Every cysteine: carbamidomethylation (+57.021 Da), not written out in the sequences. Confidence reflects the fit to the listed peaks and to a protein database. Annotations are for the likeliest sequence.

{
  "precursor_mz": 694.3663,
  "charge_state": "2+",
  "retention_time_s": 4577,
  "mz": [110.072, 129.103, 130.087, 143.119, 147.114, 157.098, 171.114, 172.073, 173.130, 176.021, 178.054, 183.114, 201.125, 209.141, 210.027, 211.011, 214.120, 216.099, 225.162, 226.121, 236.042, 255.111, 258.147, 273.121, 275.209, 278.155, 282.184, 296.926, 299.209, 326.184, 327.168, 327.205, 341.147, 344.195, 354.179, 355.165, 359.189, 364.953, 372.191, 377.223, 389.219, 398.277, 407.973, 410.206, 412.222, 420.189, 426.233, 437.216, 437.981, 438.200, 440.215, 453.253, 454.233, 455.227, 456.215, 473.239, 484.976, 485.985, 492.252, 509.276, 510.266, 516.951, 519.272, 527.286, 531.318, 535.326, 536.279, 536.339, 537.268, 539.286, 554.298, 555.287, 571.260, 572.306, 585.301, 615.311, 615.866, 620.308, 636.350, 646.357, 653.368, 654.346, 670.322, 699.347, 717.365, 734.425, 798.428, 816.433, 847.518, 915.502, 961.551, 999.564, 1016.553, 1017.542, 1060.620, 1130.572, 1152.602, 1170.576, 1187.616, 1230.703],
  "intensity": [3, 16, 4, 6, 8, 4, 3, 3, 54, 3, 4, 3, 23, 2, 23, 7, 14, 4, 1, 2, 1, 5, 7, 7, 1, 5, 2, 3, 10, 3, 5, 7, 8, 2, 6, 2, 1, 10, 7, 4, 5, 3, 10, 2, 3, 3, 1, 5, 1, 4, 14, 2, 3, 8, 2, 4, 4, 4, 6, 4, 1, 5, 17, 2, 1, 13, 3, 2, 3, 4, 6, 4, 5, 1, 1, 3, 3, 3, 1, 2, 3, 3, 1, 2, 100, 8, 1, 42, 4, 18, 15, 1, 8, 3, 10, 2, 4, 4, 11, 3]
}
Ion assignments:
mz,ion
129.103,y1-H2O
130.087,y1-NH3
143.119,LG-CO internal
147.114,y1
171.114,LG internal
172.073,GN internal
173.130,a2
183.114,b2-H2O
201.125,b2
216.099,NT internal
226.121,PQ internal
255.111,GNT-H2O internal
258.147,b3
273.121,GNT internal
278.155,y2
341.147,PQD internal
344.195,a4
354.179,b4-H2O
355.165,b4-NH3
359.189,y6(2+)
372.191,b4
377.223,y3
440.215,VPQD internal
455.227,b5-H2O
456.215,b5-NH3
473.239,b5
492.252,y4
554.298,b6-H2O
571.260,PQDVM internal
572.306,b6
585.301,y11-H2O(2+)
620.308,y5
653.368,b7-H2O
654.346,b7-NH3
699.347,y6-H2O
717.365,y6
798.428,y7-H2O
816.433,y7
915.502,y8
1016.553,y9
1187.616,y11
Call: SLGNTVVPQDVMK
Chance of being right: 99%
Modifications: none
Explained intensity: 60%
Order not fixed by the main ion series: S1-L2
Probably mixed in: GVGLVNIAQPYKK/2 at m/z 693.91, with b2 157.098, b3 214.120, y2 275.209, b4 327.205, y4 535.326, y6 734.425, y8 961.551, y9 1060.620

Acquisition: The peptides come from proteins digested with trypsin. Acquisition was done on Q Exactive.